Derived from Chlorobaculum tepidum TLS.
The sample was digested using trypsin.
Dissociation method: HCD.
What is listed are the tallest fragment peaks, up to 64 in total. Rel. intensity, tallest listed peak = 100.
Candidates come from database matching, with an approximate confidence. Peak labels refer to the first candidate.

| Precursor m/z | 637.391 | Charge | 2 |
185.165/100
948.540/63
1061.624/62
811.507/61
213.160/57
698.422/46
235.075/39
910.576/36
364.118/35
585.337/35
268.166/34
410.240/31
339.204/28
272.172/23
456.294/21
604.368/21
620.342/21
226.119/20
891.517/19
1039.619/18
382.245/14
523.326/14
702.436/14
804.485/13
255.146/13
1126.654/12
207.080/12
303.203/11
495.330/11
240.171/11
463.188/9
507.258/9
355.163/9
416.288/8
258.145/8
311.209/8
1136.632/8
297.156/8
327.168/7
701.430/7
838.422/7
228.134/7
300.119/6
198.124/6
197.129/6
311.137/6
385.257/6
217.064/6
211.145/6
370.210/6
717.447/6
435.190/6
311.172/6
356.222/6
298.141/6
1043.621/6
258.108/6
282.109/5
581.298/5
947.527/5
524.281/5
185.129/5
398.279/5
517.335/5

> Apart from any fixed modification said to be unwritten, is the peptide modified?
No modification to report.

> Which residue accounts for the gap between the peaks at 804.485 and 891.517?
The residue matching the gap of 87.032 is serine (S), residue mass 87.032.

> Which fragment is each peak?
- y3 +GVK, 303.203
- y4 +L, 416.288
- y5 +T, 517.335
- y6 +S, 604.368
- y7 +I, 717.447
- y8 +S, 804.485
- y9 +S, 891.517
- y10 +G, 948.540
- y11 +L, 1061.624
- b2 +LV, 213.160
- y4-H2O, 398.279
- y11-H2O, 1043.621
- a2, 185.165
- int(LGS), 258.145

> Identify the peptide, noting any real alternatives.
#1 LVLGSSISTLGVK (0.99)
Likely co-fragmented peptide: M[Oxidation]SEVLLEALPR [z=2] - b2 235.075, y2 272.172, b3 364.118, y3 385.257, y4 456.294, b4 463.188, y5 585.337, y6 698.422, y7 811.507, y8 910.576, y9 1039.619, y10 1126.654